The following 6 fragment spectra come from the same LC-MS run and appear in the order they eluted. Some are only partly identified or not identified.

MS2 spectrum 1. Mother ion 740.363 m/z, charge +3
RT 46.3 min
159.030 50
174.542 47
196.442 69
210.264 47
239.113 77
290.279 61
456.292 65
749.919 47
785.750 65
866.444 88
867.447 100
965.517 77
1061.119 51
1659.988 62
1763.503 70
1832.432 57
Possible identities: {"THDLNTDQDTIVGTHDAPIR": "60%"}
Fragment ions:
159.030 50 "none"
174.542 47 "none"
196.442 69 "none"
210.264 47 "none"
239.113 77 "b(2)"
290.279 61 "none"
456.292 65 "y(4)"
749.919 47 "none"
785.750 65 "none"
866.444 88 "y(8)"
867.447 100 "none"
965.517 77 "y(9)"
1061.119 51 "none"
1659.988 62 "none"
1763.503 70 "none"
1832.432 57 "none"

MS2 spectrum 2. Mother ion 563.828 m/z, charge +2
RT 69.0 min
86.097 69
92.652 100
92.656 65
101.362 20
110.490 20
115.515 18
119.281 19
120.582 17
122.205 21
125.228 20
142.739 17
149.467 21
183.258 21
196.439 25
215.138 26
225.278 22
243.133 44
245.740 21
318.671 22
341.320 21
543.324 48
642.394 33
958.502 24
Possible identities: {"EILEVPVTAR": "90%"}
Elemental formula: C50H87N13O16; Bond coverage: 3 of 9; Source protein: TBC1 domain family member 10A (TBC1D10A, A0A671UP66)
Fragment ions:
86.097 69 "imm(L/I)"
92.652 100 "none"
92.656 65 "none"
101.362 20 "none"
110.490 20 "none"
115.515 18 "none"
119.281 19 "none"
120.582 17 "none"
122.205 21 "none"
125.228 20 "none"
142.739 17 "none"
149.467 21 "none"
183.258 21 "none"
196.439 25 "none"
215.138 26 "a(2)"
225.278 22 "none"
243.133 44 "b(2)"
245.740 21 "none"
318.671 22 "none"
341.320 21 "none"
543.324 48 "y(5)"
642.394 33 "y(6)"
958.502 24 "none"

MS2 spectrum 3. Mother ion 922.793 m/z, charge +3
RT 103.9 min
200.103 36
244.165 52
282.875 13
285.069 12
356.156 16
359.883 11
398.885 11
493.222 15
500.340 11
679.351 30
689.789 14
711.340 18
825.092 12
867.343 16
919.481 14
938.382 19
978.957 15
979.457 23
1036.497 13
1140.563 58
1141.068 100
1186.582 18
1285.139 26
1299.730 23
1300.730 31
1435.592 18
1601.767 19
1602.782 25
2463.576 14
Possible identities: {"AQSSIPLLGYTVDDSARPTDGQATFR": "60%"}
Fragment ions:
200.103 36 "b(2)"
244.165 52 "none"
282.875 13 "none"
285.069 12 "none"
356.156 16 "b(4)-18"
359.883 11 "none"
398.885 11 "none"
493.222 15 "none"
500.340 11 "none"
679.351 30 "y(6)"
689.789 14 "none"
711.340 18 "y(13)^2+"
825.092 12 "none"
867.343 16 "none"
919.481 14 "none"
938.382 19 "none"
978.957 15 "y(18)^2+"
979.457 23 "y(18)^2+ 13C"
1036.497 13 "none"
1140.563 58 "y(21)^2+"
1141.068 100 "y(21)^2+ 13C"
1186.582 18 "none"
1285.139 26 "none"
1299.730 23 "none"
1300.730 31 "none"
1435.592 18 "none"
1601.767 19 "b(16)-17"
1602.782 25 "b(16)-17 13C"
2463.576 14 "none"
Probable co-eluting peptide: TGLQAAPADLC[Carbamidomethyl]YAGPEDVAC[Carbamidomethyl]DVC[Carbamidomethyl]TGR, 3+, precursor 923.08. Ions: y(4) 493.222, y(7) 867.343, y(8) 938.382, y(13) 1435.592

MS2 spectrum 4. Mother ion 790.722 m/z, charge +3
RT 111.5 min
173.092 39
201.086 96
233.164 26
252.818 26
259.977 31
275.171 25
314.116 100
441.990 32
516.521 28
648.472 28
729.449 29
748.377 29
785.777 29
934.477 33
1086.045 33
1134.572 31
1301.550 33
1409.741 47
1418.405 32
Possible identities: {"EAMATSEELGQDLEHVELLQK": "60%"}
Fragment ions:
173.092 39 "a(2)"
201.086 96 "b(2)"
233.164 26 "none"
252.818 26 "none"
259.977 31 "none"
275.171 25 "y(2)"
314.116 100 "b(3)-18"
441.990 32 "none"
516.521 28 "none"
648.472 28 "none"
729.449 29 "y(6)"
748.377 29 "none"
785.777 29 "none"
934.477 33 "none"
1086.045 33 "none"
1134.572 31 "none"
1301.550 33 "none"
1409.741 47 "none"
1418.405 32 "none"

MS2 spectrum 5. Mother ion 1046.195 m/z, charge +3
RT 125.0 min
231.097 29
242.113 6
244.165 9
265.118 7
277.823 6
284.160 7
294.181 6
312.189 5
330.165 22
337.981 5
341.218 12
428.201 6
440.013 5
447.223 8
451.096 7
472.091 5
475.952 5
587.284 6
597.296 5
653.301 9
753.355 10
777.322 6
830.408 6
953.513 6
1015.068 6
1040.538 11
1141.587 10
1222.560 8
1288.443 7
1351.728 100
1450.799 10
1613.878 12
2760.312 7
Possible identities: {"TEVVDNKDGTYTVTYVPLTSGMYTLQLK": "90%"}
Elemental formula: C140H222N32O47S; Bond coverage: 9 of 27; Source protein: Filamin B (FLNB, A0A671XTP3)
Fragment ions:
231.097 29 "b(2)"
242.113 6 "none"
244.165 9 "none"
265.118 7 "int. TY"
277.823 6 "none"
284.160 7 "none"
294.181 6 "int. PLT-18"
312.189 5 "int. PLT"
330.165 22 "b(3)"
337.981 5 "none"
341.218 12 "none"
428.201 6 "none"
440.013 5 "none"
447.223 8 "none"
451.096 7 "none"
472.091 5 "none"
475.952 5 "none"
587.284 6 "int. PLTSGM"
597.296 5 "none"
653.301 9 "b(12)-18^2+"
753.355 10 "b(14)-18^2+"
777.322 6 "none"
830.408 6 "none"
953.513 6 "y(8)"
1015.068 6 "none"
1040.538 11 "y(9)"
1141.587 10 "y(10)"
1222.560 8 "b(11)"
1288.443 7 "none"
1351.728 100 "y(12)"
1450.799 10 "y(13)"
1613.878 12 "y(14)"
2760.312 7 "none"

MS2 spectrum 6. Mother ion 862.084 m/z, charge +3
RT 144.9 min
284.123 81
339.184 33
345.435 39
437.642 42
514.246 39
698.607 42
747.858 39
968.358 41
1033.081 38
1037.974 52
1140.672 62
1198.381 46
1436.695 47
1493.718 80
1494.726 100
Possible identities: {"GPELLTM[Oxidation]WFGESEANVREIFDK": "60%"}
Fragment ions:
284.123 81 "b(3)"
339.184 33 "none"
345.435 39 "none"
437.642 42 "none"
514.246 39 "none"
698.607 42 "none"
747.858 39 "none"
968.358 41 "none"
1033.081 38 "none"
1037.974 52 "y(17)^2+"
1140.672 62 "none"
1198.381 46 "none"
1436.695 47 "y(12)"
1493.718 80 "y(13)"
1494.726 100 "y(13) 13C"

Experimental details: This sample is of Sparus aurata origin. Digestion protease: trypsin. Instrument of acquisition: Q Exactive.